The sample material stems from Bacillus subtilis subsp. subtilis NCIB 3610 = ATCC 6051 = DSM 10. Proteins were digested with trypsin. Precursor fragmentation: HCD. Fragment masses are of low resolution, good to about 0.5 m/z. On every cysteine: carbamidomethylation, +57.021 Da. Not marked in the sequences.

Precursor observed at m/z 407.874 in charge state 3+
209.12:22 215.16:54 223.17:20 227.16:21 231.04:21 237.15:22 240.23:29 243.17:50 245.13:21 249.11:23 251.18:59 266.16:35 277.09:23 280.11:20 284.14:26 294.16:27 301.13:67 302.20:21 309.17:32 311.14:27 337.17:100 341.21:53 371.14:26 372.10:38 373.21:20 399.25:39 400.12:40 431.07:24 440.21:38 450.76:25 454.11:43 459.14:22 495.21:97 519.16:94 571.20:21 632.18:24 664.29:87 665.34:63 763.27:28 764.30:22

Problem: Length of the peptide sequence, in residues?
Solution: 10 residues.

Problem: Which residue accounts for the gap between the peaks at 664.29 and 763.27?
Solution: The gap equals 98.98 and corresponds to valine (V), which has a residue mass of 99.07.

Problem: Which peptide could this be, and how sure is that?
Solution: SAYHVPLCFK, 99%

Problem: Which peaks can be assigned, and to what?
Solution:
277.09  y2-NH3
280.11  b5++
284.14  y4++
294.16  y2
301.13  y7+++
450.76  y7++
454.11  y3
459.14  b4
664.29  y5
763.27  y6

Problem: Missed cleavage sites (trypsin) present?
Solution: Count: 0.

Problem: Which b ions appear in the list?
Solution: b4 and b5.

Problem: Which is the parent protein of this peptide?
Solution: Polyketide synthase PksJ (pksJ, P40806), residues 714 to 723.

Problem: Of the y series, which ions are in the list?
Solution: y2, y3, y4, y5, y6 and y7.